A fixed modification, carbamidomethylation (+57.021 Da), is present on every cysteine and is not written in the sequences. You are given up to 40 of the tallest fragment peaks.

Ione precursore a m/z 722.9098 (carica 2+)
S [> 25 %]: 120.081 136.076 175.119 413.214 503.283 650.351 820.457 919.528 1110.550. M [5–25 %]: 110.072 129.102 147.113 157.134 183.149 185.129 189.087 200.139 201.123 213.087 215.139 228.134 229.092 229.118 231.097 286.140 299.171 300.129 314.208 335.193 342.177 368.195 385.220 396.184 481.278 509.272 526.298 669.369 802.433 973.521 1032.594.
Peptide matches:
1. IANNLVGLFPASTK	99%
PTMs: none; Molecular formula: C66H109N17O19; Cleavages seen: 9 of 13; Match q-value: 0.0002; Precursor neutral mass: 1443.805 Da
Assignments: 120.081 -> F immonium; 129.102 -> y1-H2O; 147.113 -> y1; 157.134 -> a2; 185.129 -> b2; 189.087 -> internal ST; 200.139 -> internal NL-CO; 228.134 -> internal NL; 229.092 -> internal NN; 299.171 -> b3; 300.129 -> internal ANN; 335.193 -> y3; 342.177 -> internal NNL; 385.220 -> a4; 396.184 -> b4-NH3; 413.214 -> b4; 503.283 -> y5; 509.272 -> b5-NH3; 526.298 -> b5; 650.351 -> y6; 820.457 -> y8; 919.528 -> y9

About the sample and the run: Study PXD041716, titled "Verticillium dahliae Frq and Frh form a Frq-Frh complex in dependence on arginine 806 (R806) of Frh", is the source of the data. Source organism: Verticillium dahliae JR2. Sample details: strain: JR2; material: mycelium; medium: simulated xylem medium; time: 2 days; extract: GFP pull-down eluate. The protease here was trypsin. Tandem mass spectra were obtained on Q Exactive HF. Fragments with a clear isotope pattern were recalculated as singly charged ions.